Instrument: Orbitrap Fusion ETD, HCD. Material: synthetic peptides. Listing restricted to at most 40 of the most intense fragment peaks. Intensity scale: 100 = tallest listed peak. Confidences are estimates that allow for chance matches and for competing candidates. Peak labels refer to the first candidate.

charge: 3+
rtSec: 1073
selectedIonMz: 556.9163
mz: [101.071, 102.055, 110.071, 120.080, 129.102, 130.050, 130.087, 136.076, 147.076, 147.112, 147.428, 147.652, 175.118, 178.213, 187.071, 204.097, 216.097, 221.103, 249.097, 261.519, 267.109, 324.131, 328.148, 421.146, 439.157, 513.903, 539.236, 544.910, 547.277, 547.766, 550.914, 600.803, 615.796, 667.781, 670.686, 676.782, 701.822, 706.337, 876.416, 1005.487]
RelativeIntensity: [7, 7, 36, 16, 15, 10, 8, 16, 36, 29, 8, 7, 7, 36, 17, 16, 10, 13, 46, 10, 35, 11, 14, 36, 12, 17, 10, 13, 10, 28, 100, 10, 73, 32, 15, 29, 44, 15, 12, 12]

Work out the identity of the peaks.
y(1) (147.08) | y(2) (204.10) | y(11)^2 (615.80) | y(13)^2 (701.82) | y(14)^3 (513.90) | b(2) (267.11) | b(3) (324.13) | b(4) (439.16) | b(12)^2 (676.78) | y(1)-NH3 (130.05) | y(2)-NH3 (187.07) | b(2)-H2O (249.10) | b(4)-H2O (421.15) | b(12)-H2O^2 (667.78) | a(1) (102.06) | prec-H2O^3 (550.91) | Q immonium (101.07) | H immonium (110.07)

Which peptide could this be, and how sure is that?
#1 EHGDPQEGLHDHLGQ - 99%